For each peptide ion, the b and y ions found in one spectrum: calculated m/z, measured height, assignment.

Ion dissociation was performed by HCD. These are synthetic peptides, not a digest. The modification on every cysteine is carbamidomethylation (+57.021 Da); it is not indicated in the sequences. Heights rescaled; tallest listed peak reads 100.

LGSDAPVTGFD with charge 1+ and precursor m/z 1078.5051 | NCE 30
945.468	11 b10
798.399	14 b9
741.378	16 b8
640.330	40 b7
635.304	100 y6
541.262	8 b6
444.209	37 b5
439.182	40 y4
373.172	20 b4
281.113	16 y2

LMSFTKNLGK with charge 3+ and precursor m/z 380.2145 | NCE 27
894.504	33 y8
807.472	29 y7
660.404	77 y6
559.356	17 y5
513.276	86 y9^2
447.756	100 y8^2
431.261	16 y4
404.240	38 y7^2
330.706	11 y6^2
317.218	8 y3
245.132	8 b2
204.134	20 y2
159.113	14 y3^2
147.113	40 y1

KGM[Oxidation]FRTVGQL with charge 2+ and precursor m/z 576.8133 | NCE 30
1024.524	76 y9
967.503	12 y8
893.466	18 b8
836.445	19 b7
820.468	19 y7
737.376	10 b6
511.266	100 b9^2
447.237	10 b8^2
418.726	22 b7^2
333.159	6 b3
317.182	10 y3
260.160	9 y2
186.124	10 b2
132.102	21 y1